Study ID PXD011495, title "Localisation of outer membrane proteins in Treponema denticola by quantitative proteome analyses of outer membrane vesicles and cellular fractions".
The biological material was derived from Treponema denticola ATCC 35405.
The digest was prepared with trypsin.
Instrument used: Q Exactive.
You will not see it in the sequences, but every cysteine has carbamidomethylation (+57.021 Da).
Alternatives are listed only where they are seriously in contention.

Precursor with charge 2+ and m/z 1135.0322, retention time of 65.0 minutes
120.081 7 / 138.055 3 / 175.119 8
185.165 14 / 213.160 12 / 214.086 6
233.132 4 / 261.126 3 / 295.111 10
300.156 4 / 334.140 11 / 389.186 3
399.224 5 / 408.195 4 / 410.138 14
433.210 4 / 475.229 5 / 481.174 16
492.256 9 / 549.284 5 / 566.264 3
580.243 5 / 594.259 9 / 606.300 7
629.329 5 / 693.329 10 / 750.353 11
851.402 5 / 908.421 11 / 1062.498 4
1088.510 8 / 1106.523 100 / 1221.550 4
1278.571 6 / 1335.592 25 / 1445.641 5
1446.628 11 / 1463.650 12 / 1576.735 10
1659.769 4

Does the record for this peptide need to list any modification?
Reportable modification: yes; oxidation on M6.

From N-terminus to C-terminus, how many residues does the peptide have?
A total of 23 residues.

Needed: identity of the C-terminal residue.
Arginine, i.e. R.

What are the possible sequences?
1. VIADFM[Oxidation]IQGGDPTGTGSGGPGYR (prob. 0.99)

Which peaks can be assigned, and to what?
175.119 is y1, 492.256 is y4, 606.300 is y6, 750.353 is y8, 851.402 is y9, 908.421 is y10, 1106.523 is y12, 1221.550 is y13, 1278.571 is y14, 1335.592 is y15, 1463.650 is y16, 213.160 is b2, 399.224 is b4, 693.329 is b6, 1576.735 is b16, 475.229 is y4-17, 1088.510 is y12-18, 1445.641 is y16-18, 1446.628 is y16-17, 1659.769 is y18-64, 629.329 is b6-64, 185.165 is a2, 233.132 is internal M[Oxidation]I-28, 261.126 is internal M[Oxidation]I, 295.111 is internal FM[Oxidation], 300.156 is internal IAD, 334.140 is internal ADF, 389.186 is internal M[Oxidation]IQ, 408.195 is internal FM[Oxidation]I, 410.138 is internal DFM[Oxidation], 481.174 is internal ADFM[Oxidation], 120.081 is immonium F